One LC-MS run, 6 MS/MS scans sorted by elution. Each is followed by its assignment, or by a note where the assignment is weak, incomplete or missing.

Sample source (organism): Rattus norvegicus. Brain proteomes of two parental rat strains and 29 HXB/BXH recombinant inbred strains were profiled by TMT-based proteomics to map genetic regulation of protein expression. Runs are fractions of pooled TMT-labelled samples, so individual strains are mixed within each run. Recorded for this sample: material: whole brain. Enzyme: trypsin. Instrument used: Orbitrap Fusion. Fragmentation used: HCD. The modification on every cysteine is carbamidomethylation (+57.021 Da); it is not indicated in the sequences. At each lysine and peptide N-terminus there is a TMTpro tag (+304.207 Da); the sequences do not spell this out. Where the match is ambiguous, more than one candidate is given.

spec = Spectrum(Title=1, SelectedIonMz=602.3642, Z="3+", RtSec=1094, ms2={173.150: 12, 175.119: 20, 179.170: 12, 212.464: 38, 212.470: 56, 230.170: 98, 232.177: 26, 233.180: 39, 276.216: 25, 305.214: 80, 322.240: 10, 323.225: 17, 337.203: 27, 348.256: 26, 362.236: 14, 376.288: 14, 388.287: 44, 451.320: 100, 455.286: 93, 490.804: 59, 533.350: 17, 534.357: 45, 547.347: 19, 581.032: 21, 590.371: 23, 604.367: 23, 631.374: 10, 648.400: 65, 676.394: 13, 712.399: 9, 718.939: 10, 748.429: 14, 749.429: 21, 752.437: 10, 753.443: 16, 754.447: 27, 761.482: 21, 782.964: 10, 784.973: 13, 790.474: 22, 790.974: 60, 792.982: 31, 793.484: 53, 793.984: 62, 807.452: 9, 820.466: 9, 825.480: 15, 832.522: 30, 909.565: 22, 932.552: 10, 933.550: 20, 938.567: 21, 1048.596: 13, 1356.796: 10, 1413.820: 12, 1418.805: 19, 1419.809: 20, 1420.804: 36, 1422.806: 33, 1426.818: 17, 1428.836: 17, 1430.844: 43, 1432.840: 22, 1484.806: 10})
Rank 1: DKGAICTK
Chance of being right: 35%
Other contenders: none
Interpreted peaks:
305.21: intact tag
451.32: y1
455.29: b3^2
490.80: b4^2
534.36: y2-H2O
547.35: b5^2
712.40: y3
825.48: y4
909.57: b3

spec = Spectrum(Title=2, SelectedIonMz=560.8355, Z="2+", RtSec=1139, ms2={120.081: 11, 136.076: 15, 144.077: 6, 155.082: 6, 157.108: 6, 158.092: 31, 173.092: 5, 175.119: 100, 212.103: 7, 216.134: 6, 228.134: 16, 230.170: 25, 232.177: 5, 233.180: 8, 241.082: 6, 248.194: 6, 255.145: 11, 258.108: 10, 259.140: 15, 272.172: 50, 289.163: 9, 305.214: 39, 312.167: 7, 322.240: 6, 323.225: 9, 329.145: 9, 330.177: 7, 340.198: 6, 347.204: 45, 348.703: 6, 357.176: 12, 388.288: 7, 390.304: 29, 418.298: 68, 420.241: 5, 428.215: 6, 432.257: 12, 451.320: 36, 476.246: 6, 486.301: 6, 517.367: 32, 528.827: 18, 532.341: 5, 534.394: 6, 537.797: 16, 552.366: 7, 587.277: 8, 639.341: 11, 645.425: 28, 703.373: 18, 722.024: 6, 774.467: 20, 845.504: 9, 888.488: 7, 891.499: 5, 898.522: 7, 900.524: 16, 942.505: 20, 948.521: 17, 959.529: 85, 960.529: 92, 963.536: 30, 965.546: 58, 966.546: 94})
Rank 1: LLNEATR
Chance of being right: 60%
Other contenders: none
Interpreted peaks:
157.11: y1-H2O
158.09: y1-NH3
175.12: y1
259.14: y2-NH3
305.21: intact tag
330.18: y3-NH3
347.20: y3
357.18: int(LNE)
390.30: a1
418.30: b1
428.22: int(LNEA)
476.25: y4
645.43: b3
703.37: y6
774.47: b4
845.50: b5

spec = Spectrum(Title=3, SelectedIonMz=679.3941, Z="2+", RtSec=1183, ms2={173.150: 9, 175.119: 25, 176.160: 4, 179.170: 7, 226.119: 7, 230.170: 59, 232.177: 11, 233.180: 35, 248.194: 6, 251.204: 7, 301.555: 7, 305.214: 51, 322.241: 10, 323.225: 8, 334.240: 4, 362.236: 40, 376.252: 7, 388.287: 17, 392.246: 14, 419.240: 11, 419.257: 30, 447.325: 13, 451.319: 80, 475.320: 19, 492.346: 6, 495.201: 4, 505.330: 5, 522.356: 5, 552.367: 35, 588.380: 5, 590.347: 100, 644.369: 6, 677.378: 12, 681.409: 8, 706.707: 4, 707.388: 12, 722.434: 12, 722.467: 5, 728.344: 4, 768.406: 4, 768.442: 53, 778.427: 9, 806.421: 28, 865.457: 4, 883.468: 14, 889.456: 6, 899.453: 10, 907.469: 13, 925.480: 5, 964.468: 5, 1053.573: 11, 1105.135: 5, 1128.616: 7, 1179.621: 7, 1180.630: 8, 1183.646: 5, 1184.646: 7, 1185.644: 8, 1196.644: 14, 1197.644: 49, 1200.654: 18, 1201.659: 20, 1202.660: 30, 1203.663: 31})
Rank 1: GLDSETK
Chance of being right: 90%
Other contenders: none
Source protein: M phase phosphoprotein 6 (Mphosph6, M0RDX0) | Organism: Rattus norvegicus
Interpreted peaks:
305.21: intact tag
334.24: a1
362.24: b1
447.33: a2
451.32: y1
475.32: b2
552.37: y2
590.35: b3
677.38: b4
681.41: y3
768.44: y4
778.43: a5
806.42: b5
865.46: y5-H2O
883.47: y5
889.46: b6-H2O
907.47: b6

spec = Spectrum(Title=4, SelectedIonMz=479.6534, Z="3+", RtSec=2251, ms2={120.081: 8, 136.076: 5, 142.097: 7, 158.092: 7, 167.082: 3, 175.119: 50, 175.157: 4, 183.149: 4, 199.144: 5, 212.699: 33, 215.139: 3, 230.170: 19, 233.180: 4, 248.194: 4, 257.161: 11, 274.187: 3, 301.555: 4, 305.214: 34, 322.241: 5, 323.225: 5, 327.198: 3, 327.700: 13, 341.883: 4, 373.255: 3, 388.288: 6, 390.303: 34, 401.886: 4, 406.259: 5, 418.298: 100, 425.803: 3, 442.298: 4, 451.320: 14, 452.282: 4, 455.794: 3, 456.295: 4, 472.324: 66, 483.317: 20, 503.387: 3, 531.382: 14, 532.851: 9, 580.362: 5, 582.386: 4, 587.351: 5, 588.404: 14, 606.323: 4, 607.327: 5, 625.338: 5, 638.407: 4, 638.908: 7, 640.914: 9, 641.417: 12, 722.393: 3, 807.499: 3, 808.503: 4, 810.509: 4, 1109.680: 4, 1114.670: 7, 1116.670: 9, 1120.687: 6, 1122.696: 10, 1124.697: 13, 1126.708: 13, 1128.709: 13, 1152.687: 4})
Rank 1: KLDVVVR
Chance of being right: 85%
Other contenders: none
Interpreted peaks:
158.09: y1-NH3
175.12: y1
257.16: y2-NH3
274.19: y2
305.21: intact tag
373.26: y3
425.80: b2^2
472.32: y4
483.32: b3^2
532.85: b4^2
582.39: b5^2
587.35: y5

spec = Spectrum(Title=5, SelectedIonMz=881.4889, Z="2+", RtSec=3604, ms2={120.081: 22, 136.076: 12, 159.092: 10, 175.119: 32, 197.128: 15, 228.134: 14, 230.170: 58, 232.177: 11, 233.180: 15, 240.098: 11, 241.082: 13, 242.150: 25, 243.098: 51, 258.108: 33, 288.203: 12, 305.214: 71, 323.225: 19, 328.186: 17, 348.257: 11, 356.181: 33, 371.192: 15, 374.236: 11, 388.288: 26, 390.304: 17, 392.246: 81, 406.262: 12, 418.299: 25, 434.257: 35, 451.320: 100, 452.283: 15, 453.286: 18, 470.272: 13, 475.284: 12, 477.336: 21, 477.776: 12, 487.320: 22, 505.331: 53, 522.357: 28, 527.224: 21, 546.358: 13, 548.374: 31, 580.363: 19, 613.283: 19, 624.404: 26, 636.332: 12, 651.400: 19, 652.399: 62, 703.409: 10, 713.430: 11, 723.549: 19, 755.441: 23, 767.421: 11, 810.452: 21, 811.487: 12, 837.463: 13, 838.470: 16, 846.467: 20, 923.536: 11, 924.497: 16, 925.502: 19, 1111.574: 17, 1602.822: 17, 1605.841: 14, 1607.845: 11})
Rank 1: SLFWSGEEAK
Chance of being right: 99%
Other contenders: none
Source protein: G-protein coupled receptor-associated sorting protein 1 (Gprasp1, Q920R4) | Organism: Rattus norvegicus
Interpreted peaks:
120.08: imm. F
159.09: imm. W
305.21: intact tag
392.25: b1
451.32: y1
477.34: a2
487.32: b2-H2O
505.33: b2
522.36: y2
624.40: a3
651.40: y3
652.40: b3
837.46: y5
924.50: y6
925.50: b5
1111.57: b7

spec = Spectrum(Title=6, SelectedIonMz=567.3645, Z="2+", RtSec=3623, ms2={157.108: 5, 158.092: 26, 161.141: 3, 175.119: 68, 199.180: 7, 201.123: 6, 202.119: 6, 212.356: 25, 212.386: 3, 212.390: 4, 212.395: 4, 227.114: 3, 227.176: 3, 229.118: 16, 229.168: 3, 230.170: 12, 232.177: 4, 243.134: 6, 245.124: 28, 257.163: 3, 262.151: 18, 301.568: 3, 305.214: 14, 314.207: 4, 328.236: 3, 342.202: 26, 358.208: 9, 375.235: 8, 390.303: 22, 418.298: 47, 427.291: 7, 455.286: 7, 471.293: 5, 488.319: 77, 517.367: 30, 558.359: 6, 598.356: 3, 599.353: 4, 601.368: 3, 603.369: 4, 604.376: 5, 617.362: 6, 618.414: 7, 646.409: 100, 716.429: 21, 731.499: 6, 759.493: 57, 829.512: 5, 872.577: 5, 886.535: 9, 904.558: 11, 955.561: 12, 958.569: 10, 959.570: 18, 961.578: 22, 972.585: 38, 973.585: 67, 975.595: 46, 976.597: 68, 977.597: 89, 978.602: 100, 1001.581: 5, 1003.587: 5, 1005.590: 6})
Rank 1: IVELISR
Chance of being right: 75%
Other contenders: LVELLSR 15%
Mass alone cannot separate the I and L versions.
Interpreted peaks, taking the likeliest candidate:
157.11: y1-H2O
158.09: y1-NH3
175.12: y1
199.18: int(LI-CO)
201.12: int(IS)
227.18: int(LI)
229.12: int(VE)
243.13: int(EL)
245.12: y2-NH3
262.15: y2
305.21: intact tag
314.21: int(LIS)
342.20: int(VEL)
358.21: y3-NH3
375.24: y3
390.30: a1
418.30: b1
455.29: int(VELI)
471.29: y4-NH3
488.32: y4
517.37: b2
558.36: precursor-H2O^2
599.35: y5-H2O
617.36: y5
618.41: a3
646.41: b3
716.43: y6
731.50: a4
759.49: b4
872.58: b5